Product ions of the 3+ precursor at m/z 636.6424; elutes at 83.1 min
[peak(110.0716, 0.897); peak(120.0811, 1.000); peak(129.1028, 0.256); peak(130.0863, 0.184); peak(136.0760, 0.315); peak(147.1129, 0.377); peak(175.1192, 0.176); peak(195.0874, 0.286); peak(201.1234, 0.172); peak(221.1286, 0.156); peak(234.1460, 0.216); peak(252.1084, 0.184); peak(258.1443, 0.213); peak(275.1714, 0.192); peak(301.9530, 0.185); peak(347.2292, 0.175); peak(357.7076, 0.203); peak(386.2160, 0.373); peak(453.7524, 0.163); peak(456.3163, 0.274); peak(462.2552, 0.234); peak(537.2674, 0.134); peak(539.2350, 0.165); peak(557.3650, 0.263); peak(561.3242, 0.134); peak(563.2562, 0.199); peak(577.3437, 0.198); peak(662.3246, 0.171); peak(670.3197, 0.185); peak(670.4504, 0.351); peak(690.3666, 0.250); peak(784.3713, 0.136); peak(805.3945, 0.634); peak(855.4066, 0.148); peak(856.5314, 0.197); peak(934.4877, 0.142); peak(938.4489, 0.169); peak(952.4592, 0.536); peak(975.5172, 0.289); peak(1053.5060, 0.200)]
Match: GHNFTLNATFDEVDLSK
Certainty: firm, 99%
PTMs: none | Elemental formula: C84H126N22O29 | Calculated monoisotopic mass: 1906.9061 Da | Bonds covered: 11 of 16 | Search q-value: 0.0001 | Precursor neutral mass: 1906.905 Da
Peaks accounted for: 147.1129 [y1]; 234.1460 [y2]; 347.2292 [y3]; 462.2552 [y4]; 561.3242 [y5]; 690.3666 [y6]; 805.3945 [y7]; 952.4592 [y8]; 1053.5060 [y9]; 195.0874 [b2]; 784.3713 [b7]; 855.4066 [b8]; 129.1028 [y1-H2O]; 130.0863 [y1-NH3]; 539.2350 [b5-H2O]; 938.4489 [b9-H2O]; 201.1234 [int(LS)]; 252.1084 [int(HN)]; 110.0716 [immonium H]; 120.0811 [immonium F]

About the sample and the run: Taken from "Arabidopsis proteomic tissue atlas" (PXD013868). Sample from Arabidopsis thaliana. Tissues homogenized, trypsin digested; full proteome fractionated by hydrophilic strong anion exchange (24 fractions), phosphopeptides IMAC-enriched and basic RP fractionated; native SEC (Superose 6, 80 fractions); DDA on Q Exactive HF. Recorded for this sample: strain: Columbia-0; genotype: wild type. Digestion: trypsin. Mass spectrometer: Q Exactive HF. Fragmentation method: HCD.